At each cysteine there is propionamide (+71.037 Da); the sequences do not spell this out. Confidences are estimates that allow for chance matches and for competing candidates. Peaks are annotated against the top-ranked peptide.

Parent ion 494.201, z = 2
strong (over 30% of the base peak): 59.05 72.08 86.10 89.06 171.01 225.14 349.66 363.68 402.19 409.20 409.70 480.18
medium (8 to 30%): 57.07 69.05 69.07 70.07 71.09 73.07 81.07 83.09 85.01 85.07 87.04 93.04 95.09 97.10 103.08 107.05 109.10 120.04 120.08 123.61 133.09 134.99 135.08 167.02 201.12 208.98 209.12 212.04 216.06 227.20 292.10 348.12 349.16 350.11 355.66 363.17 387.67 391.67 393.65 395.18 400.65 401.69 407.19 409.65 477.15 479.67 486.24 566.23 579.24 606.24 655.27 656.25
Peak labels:
  480.18 b4
  120.08 F immonium
Top candidate: SMNFEGM[Oxidation]R 40% / SM[Oxidation]NFEGMR 20%
The peaks do not settle the modification site.
Measured neutral mass: 986.387 Da

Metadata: The proteins had been digested by trypsin. Spectra were acquired by HCD fragmentation; the instrument was Q Exactive HF.